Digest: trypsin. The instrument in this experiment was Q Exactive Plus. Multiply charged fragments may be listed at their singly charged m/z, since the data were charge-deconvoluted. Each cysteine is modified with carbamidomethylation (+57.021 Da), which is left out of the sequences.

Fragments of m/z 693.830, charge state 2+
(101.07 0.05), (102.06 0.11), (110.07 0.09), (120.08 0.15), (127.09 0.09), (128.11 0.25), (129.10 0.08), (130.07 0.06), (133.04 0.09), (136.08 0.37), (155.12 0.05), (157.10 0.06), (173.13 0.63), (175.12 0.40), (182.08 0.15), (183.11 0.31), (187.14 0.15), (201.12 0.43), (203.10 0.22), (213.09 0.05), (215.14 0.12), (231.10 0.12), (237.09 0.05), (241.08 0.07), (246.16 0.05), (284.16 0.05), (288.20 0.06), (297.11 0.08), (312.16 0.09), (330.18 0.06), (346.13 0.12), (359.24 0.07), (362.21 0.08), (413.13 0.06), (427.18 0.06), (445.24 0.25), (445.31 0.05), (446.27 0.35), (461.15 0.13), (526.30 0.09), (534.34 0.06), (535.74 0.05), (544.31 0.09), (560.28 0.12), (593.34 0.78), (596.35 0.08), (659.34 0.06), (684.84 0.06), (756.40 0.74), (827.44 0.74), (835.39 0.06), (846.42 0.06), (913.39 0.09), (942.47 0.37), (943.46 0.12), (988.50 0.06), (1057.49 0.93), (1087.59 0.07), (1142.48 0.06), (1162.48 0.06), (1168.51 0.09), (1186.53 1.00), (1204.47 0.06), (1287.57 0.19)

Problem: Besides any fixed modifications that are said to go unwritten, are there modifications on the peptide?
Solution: Negative.

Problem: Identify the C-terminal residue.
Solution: That is arginine (R).

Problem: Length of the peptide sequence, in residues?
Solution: Residue count: 12.

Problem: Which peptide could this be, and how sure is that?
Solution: VTEDDAYFSAIR 0.99

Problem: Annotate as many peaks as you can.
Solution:
* 102.06 = imm. E
* 120.08 = imm. F
* 136.08 = imm. Y
* 173.13 = a2
* 175.12 = y1
* 183.11 = b2-H2O
* 201.12 = b2
* 203.10 = internal TE-CO
* 213.09 = internal TE-H2O
* 231.10 = internal TE
* 288.20 = y2
* 312.16 = b3-H2O
* 359.24 = y3
* 427.18 = b4-H2O
* 446.27 = y4
* 461.15 = internal TEDD
* 593.34 = y5
* 756.40 = y6
* 827.44 = y7
* 942.47 = y8
* 1057.49 = y9
* 1168.51 = y10-H2O
* 1186.53 = y10
* 1287.57 = y11

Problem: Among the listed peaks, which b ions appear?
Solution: b2.

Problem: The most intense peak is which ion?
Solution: The ion observed at m/z 1186.53 is y10. It represents the last 10 residues (EDDAYFSAIR), charge 1+.

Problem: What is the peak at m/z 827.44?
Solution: Peak at m/z 827.44, assigned y7: the last 7 residues (AYFSAIR), charge 1+.